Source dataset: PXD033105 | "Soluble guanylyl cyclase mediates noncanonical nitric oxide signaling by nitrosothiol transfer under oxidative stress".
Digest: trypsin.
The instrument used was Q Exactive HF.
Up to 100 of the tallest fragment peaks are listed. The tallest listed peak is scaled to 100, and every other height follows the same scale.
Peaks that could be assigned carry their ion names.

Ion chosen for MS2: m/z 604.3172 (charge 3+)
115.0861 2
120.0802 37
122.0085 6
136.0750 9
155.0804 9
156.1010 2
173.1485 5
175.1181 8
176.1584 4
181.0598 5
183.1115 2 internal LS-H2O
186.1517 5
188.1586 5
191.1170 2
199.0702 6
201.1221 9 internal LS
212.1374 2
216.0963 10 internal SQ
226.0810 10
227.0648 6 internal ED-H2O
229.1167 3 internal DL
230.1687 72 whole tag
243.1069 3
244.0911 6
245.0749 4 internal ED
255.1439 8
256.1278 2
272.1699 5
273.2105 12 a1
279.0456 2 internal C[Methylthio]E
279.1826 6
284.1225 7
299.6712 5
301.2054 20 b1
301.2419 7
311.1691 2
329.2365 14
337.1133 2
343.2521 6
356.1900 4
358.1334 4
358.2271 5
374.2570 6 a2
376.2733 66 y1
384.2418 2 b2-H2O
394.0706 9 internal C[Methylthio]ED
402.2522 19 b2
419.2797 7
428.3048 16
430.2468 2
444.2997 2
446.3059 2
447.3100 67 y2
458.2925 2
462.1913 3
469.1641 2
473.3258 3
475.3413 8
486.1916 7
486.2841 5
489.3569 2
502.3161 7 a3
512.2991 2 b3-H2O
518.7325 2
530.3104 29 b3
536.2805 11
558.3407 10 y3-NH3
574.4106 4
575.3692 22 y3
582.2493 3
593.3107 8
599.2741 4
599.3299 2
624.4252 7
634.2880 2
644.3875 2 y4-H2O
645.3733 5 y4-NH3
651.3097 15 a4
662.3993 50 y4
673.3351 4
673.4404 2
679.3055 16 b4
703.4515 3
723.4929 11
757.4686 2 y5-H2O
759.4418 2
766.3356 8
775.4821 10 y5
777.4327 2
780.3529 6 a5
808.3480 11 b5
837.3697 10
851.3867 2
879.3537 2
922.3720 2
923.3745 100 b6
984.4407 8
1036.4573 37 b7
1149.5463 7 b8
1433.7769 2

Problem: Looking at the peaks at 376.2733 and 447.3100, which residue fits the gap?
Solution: Between the peaks lies a gap of 71.0367, matching alanine (A), for which the residue mass is 71.0371.

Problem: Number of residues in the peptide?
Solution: A total of 12 residues.

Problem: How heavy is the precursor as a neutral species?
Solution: Mass (neutral) 1809.930 Da, computed as (m/z − 1.00728) × 3.

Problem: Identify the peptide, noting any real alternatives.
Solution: [TMT6plex]-ATQC[Methylthio]EDLLSQAK[TMT6plex] [confident]

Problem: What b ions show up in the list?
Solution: b1, b2, b3, b4, b5, b6, b7 and b8.

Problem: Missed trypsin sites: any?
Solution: No missed cleavages.

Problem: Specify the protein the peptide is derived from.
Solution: Arf-GAP with SH3 domain, ANK repeat and PH domain-containing protein 1 (Asap1, Q9QWY8, Mus musculus), residues 697 to 708 (not unique: other genes encoding it, 2).